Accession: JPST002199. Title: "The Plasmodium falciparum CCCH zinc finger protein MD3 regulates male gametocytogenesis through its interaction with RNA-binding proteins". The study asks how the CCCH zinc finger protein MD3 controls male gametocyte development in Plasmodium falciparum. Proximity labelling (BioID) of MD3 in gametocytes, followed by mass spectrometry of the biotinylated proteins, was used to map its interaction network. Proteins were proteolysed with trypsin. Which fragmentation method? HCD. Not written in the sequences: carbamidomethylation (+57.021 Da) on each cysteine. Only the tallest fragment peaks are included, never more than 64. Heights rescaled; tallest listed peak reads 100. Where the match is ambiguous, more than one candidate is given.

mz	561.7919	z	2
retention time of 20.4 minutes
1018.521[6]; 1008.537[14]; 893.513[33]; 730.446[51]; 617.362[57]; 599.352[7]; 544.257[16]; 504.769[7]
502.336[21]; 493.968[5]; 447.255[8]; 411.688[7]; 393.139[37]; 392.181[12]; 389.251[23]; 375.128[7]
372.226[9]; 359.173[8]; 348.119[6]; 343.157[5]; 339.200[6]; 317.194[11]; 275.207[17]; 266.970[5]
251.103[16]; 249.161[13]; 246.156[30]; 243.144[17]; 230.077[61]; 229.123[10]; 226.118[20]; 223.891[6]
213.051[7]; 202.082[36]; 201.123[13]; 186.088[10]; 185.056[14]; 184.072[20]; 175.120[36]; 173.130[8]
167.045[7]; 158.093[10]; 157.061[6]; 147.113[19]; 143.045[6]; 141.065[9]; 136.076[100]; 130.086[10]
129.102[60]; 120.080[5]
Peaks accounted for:
129.102	y1-H2O
130.086	y1-NH3
136.076	immonium Y
147.113	y1
202.082	a2
213.051	b2-NH3
230.077	b2
243.144	int NK
275.207	y2
372.226	y3-NH3
375.128	b3-H2O
389.251	y3
392.181	int DYI
393.139	b3
447.255	y7^2+
502.336	y4
504.769	y8^2+
599.352	y5-H2O
617.362	y5
730.446	y6
893.513	y7
1008.537	y8
Peptide: NDYIDINKK
Estimated probability: 0.99
Lower-ranked matches: none
Modified residues: none; Chemical formula: C49H79N13O17; Theoretical neutral mass: 1121.5717 Da; Mass error: -2.2 ppm; Explained intensity: 66%; Cleavages seen: 8 of 8; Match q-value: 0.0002; Neutral mass: 1121.569 Da; Stretches of unproven order: none